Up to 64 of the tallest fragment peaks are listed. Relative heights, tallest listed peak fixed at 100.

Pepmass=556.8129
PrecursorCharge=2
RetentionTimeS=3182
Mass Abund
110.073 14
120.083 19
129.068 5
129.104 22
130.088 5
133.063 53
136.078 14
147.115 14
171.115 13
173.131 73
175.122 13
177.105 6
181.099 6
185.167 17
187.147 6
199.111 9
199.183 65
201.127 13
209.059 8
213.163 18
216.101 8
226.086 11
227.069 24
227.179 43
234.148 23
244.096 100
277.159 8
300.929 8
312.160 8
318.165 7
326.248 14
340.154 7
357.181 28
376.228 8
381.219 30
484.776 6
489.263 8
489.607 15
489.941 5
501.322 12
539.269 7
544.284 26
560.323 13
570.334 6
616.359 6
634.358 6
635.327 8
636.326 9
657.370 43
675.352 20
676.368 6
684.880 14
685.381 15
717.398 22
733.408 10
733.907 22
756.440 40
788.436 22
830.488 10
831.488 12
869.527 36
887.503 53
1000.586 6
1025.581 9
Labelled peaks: 147.12 -> y(1) | 234.15 -> y(2) | 381.22 -> y(3) | 544.28 -> y(4) | 657.37 -> y(5) | 756.44 -> y(6) | 869.53 -> y(7) | 244.10 -> b(2) | 357.18 -> b(3) | 129.10 -> y(1)-18 | 130.09 -> y(1)-17 | 226.09 -> b(2)-18 | 227.07 -> b(2)-17 | 340.15 -> b(3)-17 | 216.10 -> a(2) | 376.23 -> internal VLY | 120.08 -> imm. F | 136.08 -> imm. Y
Peptide call: DQLVLYFSK, very strong, 99%
Modifications: none
Theoretical neutral mass: 1111.5914 Da
Share of listed intensity explained: 39%
Further peaks fit a co-eluting peptide: IIVLDLSANR/2 at m/z 557.34, with 175.12 -> y(1) | 227.18 -> b(2) | 326.25 -> b(3) | 560.32 -> y(5) | 675.35 -> y(6) | 788.44 -> y(7) | 887.50 -> y(8)

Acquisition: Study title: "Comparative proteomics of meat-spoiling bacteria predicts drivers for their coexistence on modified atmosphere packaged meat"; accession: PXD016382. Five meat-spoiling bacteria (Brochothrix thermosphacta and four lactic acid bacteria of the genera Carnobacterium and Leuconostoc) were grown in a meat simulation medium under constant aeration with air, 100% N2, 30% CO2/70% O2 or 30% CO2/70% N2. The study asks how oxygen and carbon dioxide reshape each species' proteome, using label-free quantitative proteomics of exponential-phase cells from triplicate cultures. Sample conditions: material: bacterial cells; medium: meat simulation medium; time: exponential growth phase. Protease for the digest: trypsin. Peptides were fragmented with HCD and the spectra were recorded on Q Exactive HF-X.